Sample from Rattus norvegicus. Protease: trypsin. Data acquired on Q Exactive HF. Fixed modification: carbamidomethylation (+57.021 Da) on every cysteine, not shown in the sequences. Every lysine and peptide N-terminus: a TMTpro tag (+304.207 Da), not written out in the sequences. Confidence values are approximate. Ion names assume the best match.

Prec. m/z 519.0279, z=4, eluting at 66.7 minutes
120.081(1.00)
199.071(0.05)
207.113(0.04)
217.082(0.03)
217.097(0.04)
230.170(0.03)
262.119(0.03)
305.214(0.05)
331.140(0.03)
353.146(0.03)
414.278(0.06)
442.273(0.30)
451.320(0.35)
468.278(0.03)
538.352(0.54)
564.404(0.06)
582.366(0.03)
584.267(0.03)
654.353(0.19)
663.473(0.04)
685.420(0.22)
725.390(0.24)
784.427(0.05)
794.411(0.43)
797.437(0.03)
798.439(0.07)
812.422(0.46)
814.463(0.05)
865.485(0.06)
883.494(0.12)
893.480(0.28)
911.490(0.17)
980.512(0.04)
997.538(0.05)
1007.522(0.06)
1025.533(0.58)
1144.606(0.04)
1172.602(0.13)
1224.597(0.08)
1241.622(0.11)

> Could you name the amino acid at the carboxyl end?
K, that is, lysine.

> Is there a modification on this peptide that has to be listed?
No reportable modification.

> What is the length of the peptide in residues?
Its length is 13 residues.

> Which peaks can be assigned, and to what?
- 451.320: y1 +K
- 538.352: y2 +S
- 685.420: y3 +F
- 814.463: y4 +E
- 442.273: b1 +H
- 654.353: b3 +PD
- 725.390: b4 +A
- 812.422: b5 +S
- 911.490: b6 +V
- 1025.533: b7 +N
- 1172.602: b8 +F
- 797.437: y4-17
- 1144.606: y7-18
- 794.411: b5-18
- 893.480: b6-18
- 1007.522: b7-18
- 1241.622: b9-18
- 414.278: a1
- 784.427: a5
- 883.494: a6
- 997.538: a7
- 199.071: int SE-18
- 217.082: int SE
- 262.119: int NF
- 584.267: int PDASVN
- 120.081: imm F
- 305.214: intact tag

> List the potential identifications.
HPDASVNFSEFSK (confidence 99%)

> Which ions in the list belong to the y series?
y1, y2, y3 and y4.

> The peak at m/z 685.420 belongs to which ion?
The signal at m/z 685.420 corresponds to y3, namely the last 3 residues (FSK), charge 1+.

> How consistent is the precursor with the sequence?
Calculation gives m/z 519.0279, hence an error of 0.0 ppm.